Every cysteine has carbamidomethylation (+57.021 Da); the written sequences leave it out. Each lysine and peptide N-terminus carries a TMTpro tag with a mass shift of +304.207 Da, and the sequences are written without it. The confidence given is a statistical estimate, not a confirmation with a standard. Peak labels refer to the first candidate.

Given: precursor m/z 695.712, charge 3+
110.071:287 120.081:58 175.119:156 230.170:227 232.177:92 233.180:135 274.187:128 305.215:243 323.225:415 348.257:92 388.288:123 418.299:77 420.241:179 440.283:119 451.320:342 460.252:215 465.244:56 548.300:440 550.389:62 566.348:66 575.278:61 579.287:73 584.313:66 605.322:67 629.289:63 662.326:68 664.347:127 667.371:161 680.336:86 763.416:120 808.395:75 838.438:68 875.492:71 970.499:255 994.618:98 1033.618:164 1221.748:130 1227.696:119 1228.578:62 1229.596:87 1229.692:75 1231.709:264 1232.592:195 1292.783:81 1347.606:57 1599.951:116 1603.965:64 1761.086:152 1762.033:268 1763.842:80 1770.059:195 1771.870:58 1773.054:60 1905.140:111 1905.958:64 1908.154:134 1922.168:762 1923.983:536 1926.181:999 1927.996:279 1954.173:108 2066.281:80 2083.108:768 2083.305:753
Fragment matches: y1 (175.12) | y2 (274.19) | y4 (460.25) | y5 (575.28) | b3 (994.62) | b5 (1221.75) | b6 (1292.78) | intact tag (305.22)
Proposed peptide: KQEVQAW[Dioxidation]DGEVR
Assignment confidence: 40%
Competing matches: something unlisted - 60%
Neutral mass: 2084.114 Da

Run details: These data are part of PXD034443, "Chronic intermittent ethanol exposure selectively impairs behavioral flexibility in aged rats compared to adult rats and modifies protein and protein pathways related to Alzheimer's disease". Sample: Rattus norvegicus. The sample: material: hippocampus; time: aged (70 weeks old at start); tmt mix: ethanol gavage and water gavage rats; fraction: 24. Enzymatic digestion was performed using trypsin. Spectra from Q Exactive HF.